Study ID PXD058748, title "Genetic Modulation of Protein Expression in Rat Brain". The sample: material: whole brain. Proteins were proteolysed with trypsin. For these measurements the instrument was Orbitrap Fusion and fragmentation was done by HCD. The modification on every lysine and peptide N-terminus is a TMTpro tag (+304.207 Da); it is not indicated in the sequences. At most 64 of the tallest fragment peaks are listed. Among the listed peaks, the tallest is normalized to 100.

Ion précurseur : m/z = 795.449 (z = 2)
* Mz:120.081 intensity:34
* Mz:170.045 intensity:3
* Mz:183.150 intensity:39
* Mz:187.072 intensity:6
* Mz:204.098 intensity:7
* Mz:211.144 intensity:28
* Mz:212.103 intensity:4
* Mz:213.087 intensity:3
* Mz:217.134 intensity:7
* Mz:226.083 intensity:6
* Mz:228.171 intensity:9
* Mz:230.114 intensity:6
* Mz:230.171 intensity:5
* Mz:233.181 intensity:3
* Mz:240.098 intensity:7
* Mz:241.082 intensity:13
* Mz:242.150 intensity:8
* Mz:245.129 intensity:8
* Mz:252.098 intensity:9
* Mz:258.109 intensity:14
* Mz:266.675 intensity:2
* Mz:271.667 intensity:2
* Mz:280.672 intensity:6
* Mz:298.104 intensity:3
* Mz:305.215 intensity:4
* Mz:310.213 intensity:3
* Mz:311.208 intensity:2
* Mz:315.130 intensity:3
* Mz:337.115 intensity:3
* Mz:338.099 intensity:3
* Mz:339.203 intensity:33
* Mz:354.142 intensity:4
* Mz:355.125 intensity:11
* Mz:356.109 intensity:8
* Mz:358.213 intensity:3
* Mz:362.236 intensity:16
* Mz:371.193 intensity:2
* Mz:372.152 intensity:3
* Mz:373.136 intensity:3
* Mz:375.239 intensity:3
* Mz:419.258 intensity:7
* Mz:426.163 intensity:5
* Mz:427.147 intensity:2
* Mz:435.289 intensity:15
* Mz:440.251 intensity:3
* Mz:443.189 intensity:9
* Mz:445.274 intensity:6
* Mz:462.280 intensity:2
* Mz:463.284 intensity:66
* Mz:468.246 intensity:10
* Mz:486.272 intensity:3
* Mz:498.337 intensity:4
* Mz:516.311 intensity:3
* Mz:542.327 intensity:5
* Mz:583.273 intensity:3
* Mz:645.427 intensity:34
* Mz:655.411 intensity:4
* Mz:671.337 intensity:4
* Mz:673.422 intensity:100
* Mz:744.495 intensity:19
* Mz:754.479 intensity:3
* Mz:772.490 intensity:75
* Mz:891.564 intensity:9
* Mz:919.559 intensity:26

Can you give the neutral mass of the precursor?
1588.883 Da; that is (m/z − 1.00728) times 2.

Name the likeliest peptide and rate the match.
{"GTPLVFPLQENA": "99%"}

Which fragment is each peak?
[(204.098, "y2 +NA"), (671.337, "y6"), (362.236, "b1 +G"), (463.284, "b2 +T"), (673.422, "b4 +PL"), (772.490, "b5 +V"), (919.559, "b6 +F"), (187.072, "y2-NH3"), (315.130, "y3-H2O"), (443.189, "y4-H2O"), (445.274, "b2-H2O"), (542.327, "b3-H2O"), (655.411, "b4-H2O"), (754.479, "b5-H2O"), (435.289, "a2"), (645.427, "a4"), (744.495, "a5"), (891.564, "a6"), (183.150, "int(PL-CO)"), (211.144, "int(PL)"), (217.134, "int(FP-CO)"), (230.114, "int(QE-CO)"), (240.098, "int(QE-H2O)"), (242.150, "int(LQ)"), (245.129, "int(FP)"), (258.109, "int(QE)"), (310.213, "int(PLV)"), (339.203, "int(PLQ)"), (354.142, "int(QEN-H2O)"), (358.213, "int(FPL)"), (371.193, "int(LQE)"), (372.152, "int(QEN)"), (468.246, "int(PLQE)"), (486.272, "int(FPLQ)"), (120.081, "imm. F"), (305.215, "whole tag")]

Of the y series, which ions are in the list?
y2 and y6.

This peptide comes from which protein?
Sodium/hydrogen exchanger (Slc9a7, A0ABK0LXD6), residues 716 to 727.

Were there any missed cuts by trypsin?
No.

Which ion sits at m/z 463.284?
It is b2 at m/z 463.284: the first 2 residues (GT), charge 1+.